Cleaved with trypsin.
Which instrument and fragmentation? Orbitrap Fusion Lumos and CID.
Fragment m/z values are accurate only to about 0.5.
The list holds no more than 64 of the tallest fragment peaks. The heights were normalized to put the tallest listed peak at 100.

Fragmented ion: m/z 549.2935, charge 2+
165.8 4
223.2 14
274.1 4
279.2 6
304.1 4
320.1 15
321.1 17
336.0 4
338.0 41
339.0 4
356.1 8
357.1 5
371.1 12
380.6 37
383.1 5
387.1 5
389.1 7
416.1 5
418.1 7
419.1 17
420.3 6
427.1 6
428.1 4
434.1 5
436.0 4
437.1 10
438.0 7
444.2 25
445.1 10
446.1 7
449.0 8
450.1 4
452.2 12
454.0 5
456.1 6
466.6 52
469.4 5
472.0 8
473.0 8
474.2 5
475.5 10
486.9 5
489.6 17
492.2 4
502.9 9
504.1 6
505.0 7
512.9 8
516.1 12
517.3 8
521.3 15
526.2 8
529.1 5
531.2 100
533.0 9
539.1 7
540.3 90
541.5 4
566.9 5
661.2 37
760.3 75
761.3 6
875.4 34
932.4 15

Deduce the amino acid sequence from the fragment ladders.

Neutral precursor mass: 1096.572 Da, from m/z 549.2935 at charge 2+.

b series read N-terminus first; origin at a proton (1.007):
b1 434.1: +433.1 = E with the terminal +304.21
b3 661.2: +227.1 = a gap, perhaps A + R, or L/I + N, or Q + V
b4 760.3: +99.1 = V
b5 875.4: +115.1 = D
b6 932.4: +57.0 = G
From the last b ion to the whole peptide (MH+, less water): 147.2 = F

What the steps support is (+304.21)-E{227.1}VDGF; they leave the rest open.

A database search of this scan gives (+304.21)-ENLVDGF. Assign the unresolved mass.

227.1 = NL (calculated 227.127)
Its calculated mass is 1096.573 Da, and the precursor gives 1096.572.

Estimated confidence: 98%
Matched peaks: 320.1 y3-H2O+ | 338.0 y3+ | 419.1 y4-H2O+ | 420.3 y4-H2O+ 13C | 434.1 b1+ | 437.1 y4+ | 531.2 b2-NH3+ | 540.3 p-H2O++ | 661.2 b3+ | 760.3 b4+ | 761.3 b4+ 13C | 875.4 b5+ | 932.4 b6+